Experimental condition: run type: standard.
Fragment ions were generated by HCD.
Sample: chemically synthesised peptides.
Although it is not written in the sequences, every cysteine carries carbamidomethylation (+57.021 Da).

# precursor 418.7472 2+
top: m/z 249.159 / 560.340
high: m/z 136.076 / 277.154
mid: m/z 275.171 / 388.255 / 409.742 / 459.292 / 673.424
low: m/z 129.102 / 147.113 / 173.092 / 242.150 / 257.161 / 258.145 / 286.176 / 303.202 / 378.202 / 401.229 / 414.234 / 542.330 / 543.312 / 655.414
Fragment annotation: y1 = 147.113 | y2 = 275.171 | y3 = 388.255 | y4 = 459.292 | y5 = 560.340 | y6 = 673.424 | b2 = 277.154 | b3 = 378.202 | y1-H2O = 129.102 | y2-H2O = 257.161 | y2-NH3 = 258.145 | y5-H2O = 542.330 | y5-NH3 = 543.312 | y6-H2O = 655.414 | a2 = 249.159 | prec-H2O^2 = 409.742 | int TA = 173.092 | int LQ = 242.150 | int ITA = 286.176 | int TALQ = 414.234 | immonium Y = 136.076
Candidate peptides:
1. YITALQK [99%]
Mods: none; Monoisotopic mass: 835.4804 Da; Share of listed intensity explained: 99%; Measured neutral mass: 835.480 Da